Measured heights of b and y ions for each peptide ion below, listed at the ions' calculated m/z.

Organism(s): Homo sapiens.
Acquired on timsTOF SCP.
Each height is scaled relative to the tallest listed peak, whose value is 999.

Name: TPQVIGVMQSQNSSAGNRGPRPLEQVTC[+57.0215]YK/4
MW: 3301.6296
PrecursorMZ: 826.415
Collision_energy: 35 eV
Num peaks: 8
327.1663 520 b3+
426.2347 999 b4+
470.2068 630 y3+
539.3188 638 b5+
596.3402 512 b6+
647.3347 269 y10++
695.4086 453 b7+
826.4492 957 b8+

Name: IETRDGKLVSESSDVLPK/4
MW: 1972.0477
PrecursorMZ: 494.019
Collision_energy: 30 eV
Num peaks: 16
243.1339 776 b2+
244.1656 815 y2+
357.2496 789 y3+
400.7167 959 b7++
456.3181 473 y4+
457.2587 565 b8++
500.2827 644 b4+
571.3450 868 y5+
615.3097 789 b5+
672.3311 263 b6+
745.4091 302 y7+
759.3757 736 b14++
800.4261 276 b7+
913.5101 999 b8+
930.4891 933 y17++
1012.5786 263 b9+

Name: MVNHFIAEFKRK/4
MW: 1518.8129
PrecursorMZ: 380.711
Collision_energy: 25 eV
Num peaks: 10
303.2139 688 y2+
345.1591 895 b3+
389.7321 999 y6++
431.3089 584 y3+
482.2180 675 b4+
578.3773 571 y4+
588.3378 571 y9++
707.4199 571 y5+
778.4570 143 y6+
891.5411 882 y7+